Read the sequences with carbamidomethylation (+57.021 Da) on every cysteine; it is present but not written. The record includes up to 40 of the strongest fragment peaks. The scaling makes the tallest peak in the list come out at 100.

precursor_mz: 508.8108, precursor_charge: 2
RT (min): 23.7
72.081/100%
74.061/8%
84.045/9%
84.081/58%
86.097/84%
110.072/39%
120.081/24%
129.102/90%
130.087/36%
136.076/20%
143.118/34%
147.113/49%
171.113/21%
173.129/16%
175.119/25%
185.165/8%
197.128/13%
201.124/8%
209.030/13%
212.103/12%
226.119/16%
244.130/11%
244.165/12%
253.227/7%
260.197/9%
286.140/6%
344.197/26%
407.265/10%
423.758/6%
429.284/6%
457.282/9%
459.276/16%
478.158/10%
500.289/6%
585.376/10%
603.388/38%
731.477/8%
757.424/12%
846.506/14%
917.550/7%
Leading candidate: VADKPVFIK (99%)
Modified residues: none
Protein match: Transthyretin-like family protein (M513_02169, A0A085MI66)
Protein positions: 35-43
Precursor neutral mass: 1015.607 Da
Peak assignments:
| m/z | ion |
|---|---|
| 72.081 | immonium V |
| 129.102 | y_1-18 |
| 86.097 | immonium L/I |
| 84.081 | immonium K-17 |
| 147.113 | y_1 |
| 603.388 | y_5 |
| 130.087 | y_1-17 |
| 143.118 | a_2 |
| 344.197 | int PVF |
| 120.081 | immonium F |
| 171.113 | b_2 |
| 459.276 | y_8^2 |
| 846.506 | y_7 |
| 197.128 | int PV |
| 757.424 | b_7 |
| 244.130 | int DK |
| 407.265 | y_3 |
| 260.197 | y_2 |
| 457.282 | int PVFI |
| 731.477 | y_6 |
| 917.550 | y_8 |
| 286.140 | b_3 |
| 423.758 | y_7^2 |

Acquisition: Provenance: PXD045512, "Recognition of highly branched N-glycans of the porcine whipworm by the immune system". The material is from Trichuris suis. The study characterises N-glycans of the porcine whipworm Trichuris suis and tests their recognition by lectins, C-reactive protein and infected pig sera using a natural glycan microarray. The deposited LC-MS/MS run is a proteomic identification of a selected SDS-PAGE gel band from worm material. SDS-PAGE band excised, reduced, alkylated, in-gel trypsin digestion; nano-LC on Acclaim PepMap C18 (25 cm) with acetonitrile/formic acid gradient; Q Exactive HF Orbitrap, positive mode, top-10 HCD data-dependent acquisition. Proteolysis was carried out with trypsin.